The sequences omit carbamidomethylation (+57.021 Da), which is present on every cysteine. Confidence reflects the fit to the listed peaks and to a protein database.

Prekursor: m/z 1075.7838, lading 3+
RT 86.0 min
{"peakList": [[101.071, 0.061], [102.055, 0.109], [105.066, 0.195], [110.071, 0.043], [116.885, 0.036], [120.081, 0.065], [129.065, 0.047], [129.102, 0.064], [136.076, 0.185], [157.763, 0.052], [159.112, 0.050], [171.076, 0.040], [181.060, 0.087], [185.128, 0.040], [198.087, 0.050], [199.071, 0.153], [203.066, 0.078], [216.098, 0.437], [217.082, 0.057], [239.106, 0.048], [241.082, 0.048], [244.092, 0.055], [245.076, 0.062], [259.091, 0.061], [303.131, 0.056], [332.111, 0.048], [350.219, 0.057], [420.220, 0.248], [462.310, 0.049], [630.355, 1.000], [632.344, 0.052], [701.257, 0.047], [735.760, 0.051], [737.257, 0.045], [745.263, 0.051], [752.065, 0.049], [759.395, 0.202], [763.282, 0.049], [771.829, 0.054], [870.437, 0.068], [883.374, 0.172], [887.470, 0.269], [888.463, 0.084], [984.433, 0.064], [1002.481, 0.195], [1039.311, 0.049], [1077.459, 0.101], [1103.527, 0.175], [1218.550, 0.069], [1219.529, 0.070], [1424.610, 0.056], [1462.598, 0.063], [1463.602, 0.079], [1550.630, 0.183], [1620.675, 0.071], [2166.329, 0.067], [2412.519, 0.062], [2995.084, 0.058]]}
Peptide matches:
1) SQSDLDDQHDYDSVASDEDTDQEPLRSTG, 0.90
Mods: none; Elemental formula: C128H193N37O61; Calculated mass: 3224.3138 Da; Error: +4.9 ppm; Explained intensity: 61%; Bonds covered: 10 of 28; Protein match: ARF GTPase-activating protein GIT1 (GIT1, Q9Y2X7); Species: Homo sapiens; Neutral mass: 3224.330 Da; Residues the ladder does not order: S1-Q2, D4-V14, A15-E18, P24-L25, R26-G29
Fragment matches:
101.07	immonium Q
102.06	immonium E
110.07	immonium H
136.08	immonium Y
198.09	b2-18
199.07	b2-17
203.07	internal SD
216.10	b2
217.08	internal DT
244.09	internal DQ
245.08	internal DE
303.13	b3
420.22	y4
630.36	y6
701.26	b12-18(2+)
745.26	b13-17(2+)
759.40	y7
870.44	y8-17
887.47	y8
1002.48	y9
1103.53	y10
1218.55	y11
1620.68	y15

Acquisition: Sampled organism(s): Homo sapiens. The sample: material: breast tumour tissue (FFPE) spiked with super-SILAC mix. Peptides were fragmented with HCD.